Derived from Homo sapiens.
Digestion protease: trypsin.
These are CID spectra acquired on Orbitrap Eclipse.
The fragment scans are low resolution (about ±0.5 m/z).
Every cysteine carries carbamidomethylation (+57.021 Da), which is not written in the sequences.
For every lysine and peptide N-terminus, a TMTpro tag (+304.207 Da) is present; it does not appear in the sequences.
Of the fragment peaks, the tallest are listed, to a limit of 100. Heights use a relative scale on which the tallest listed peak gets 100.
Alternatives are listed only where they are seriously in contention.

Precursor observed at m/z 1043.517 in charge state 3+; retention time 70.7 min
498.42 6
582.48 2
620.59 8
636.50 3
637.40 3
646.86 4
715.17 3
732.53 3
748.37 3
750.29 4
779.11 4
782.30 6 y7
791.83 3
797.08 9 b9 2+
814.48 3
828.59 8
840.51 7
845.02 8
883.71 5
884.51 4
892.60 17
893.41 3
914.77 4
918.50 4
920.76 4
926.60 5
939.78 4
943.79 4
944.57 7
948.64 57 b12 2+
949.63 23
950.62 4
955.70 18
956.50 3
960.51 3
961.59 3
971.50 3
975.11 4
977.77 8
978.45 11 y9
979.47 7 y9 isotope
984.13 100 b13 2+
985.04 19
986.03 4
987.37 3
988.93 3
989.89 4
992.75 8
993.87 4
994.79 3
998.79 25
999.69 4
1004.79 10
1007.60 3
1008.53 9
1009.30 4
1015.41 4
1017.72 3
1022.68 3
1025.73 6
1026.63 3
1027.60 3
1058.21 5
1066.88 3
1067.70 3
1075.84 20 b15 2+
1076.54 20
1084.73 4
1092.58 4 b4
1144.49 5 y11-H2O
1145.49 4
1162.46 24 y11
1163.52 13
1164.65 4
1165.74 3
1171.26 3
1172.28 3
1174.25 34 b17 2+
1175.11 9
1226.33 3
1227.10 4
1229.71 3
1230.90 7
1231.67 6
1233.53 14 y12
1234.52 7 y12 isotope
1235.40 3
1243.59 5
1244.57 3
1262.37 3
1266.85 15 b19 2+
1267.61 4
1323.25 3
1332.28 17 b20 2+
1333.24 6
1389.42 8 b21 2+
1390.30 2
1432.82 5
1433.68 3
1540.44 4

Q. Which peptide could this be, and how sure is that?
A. EKEPAEGNESSEAPSPVNAMNSFV (99%)